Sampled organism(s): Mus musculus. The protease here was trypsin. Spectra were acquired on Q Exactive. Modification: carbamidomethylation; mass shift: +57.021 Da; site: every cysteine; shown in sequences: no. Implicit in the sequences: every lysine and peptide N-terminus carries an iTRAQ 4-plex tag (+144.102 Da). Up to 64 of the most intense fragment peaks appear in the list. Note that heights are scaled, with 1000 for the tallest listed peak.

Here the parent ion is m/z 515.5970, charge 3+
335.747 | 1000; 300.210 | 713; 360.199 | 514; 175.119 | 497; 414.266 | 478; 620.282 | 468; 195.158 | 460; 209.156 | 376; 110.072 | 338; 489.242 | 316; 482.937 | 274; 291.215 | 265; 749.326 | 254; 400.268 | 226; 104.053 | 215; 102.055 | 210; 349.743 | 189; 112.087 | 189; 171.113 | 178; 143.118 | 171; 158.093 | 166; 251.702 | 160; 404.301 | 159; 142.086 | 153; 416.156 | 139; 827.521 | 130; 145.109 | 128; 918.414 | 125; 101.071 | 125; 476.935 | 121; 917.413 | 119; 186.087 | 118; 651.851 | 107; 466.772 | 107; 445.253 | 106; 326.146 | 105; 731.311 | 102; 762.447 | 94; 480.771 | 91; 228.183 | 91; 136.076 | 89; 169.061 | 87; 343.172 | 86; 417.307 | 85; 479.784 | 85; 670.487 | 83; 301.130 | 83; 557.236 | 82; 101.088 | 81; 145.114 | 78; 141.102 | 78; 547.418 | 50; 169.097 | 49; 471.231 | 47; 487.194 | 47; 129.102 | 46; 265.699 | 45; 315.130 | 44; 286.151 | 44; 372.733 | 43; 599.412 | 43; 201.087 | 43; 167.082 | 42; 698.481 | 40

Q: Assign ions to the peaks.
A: y(1) = 175.119, y(3) = 360.199, y(4) = 489.242, y(5) = 620.282, y(6) = 749.326, b(1) = 417.307, b(1)^2+ = 209.156, b(2)^2+ = 265.699, y(1)-NH3 = 158.093, y(2)-NH3 = 286.151, y(3)-NH3 = 343.172, y(4)-H2O = 471.231, y(6)-H2O = 731.311, y(8)-H3PO4 = 917.413, b(3)-H3PO4 = 599.412, b(3)-H3PO4^2+ = 300.210, b(4)-H3PO4 = 698.481, b(4)-H3PO4^2+ = 349.743, b(5)-H3PO4 = 827.521, b(5)-H3PO4^2+ = 414.266, b(6)-H3PO4^2+ = 479.784, prec-H3PO4^3+ = 482.937, internal GQ = 186.087, internal EGQ = 315.130, Q immonium = 101.071, E immonium = 102.055, M immonium = 104.053, R-NH3 immonium = 112.087, whole tag = 145.109, y(8)-H3PO4 isotope = 918.414

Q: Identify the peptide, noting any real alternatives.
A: {"KIS(ph)VEMEGQR": "99%"}